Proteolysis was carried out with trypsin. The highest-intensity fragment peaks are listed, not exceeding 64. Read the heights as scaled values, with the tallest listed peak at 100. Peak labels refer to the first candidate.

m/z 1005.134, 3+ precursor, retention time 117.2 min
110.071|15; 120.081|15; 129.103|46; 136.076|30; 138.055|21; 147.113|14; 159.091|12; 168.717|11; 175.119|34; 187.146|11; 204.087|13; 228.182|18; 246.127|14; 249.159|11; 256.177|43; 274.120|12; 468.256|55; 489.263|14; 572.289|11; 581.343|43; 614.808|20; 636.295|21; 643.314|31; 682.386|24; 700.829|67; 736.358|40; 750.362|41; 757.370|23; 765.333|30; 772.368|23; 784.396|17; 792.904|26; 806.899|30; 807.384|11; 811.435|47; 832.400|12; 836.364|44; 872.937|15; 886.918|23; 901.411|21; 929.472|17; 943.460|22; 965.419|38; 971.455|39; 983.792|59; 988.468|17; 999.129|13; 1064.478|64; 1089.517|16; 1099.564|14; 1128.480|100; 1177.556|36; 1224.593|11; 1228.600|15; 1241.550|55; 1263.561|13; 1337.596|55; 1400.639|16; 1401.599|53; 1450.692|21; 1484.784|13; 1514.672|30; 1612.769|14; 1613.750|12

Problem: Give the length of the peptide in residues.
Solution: It contains 24 residues.

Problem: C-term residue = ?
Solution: Arginine [R].

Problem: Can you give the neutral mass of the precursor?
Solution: 3012.380 Da, where the mass equals 3 times (m/z − 1.00728).

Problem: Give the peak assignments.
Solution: 175.119: y1, 489.263: y3, 636.295: y4, 765.333: y5, 836.364: y6, 965.419: y7, 1128.480: y8, 1241.550: y9, 1401.599: y10, 1514.672: y11, 1613.750: y12, 807.384: y12++, 256.177: b2, 468.256: b4, 581.343: b5, 682.386: b6, 811.435: b7, 971.455: b8, 1099.564: b9, 1228.600: b10, 614.808: b10++, 643.314: b11++, 1400.639: b12, 700.829: b12++, 750.362: b13++, 1612.769: b14, 806.899: b14++, 886.918: b15++, 943.460: b16++, 1089.517: b18++, 901.411: y7-CH4SO, 1064.478: y8-CH4SO, 1177.556: y9-CH4SO, 1337.596: y10-CH4SO, 120.081: b2-NH3++, 228.182: a2, 999.129: precursor-H2O+++, 246.127: int(LC[+57.0215]-CO), 274.120: int(LC[+57.0215]), 136.076: Imm-Y, 159.091: Imm-W

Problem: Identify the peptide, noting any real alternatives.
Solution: RVPDITEC[+57.0215]KEGDVLC[+57.0215]IYEAEM[+15.9949]QWR (prob. 0.99)

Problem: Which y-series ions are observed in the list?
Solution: y1, y3, y4, y5, y6, y7, y8, y9, y10, y11 and y12.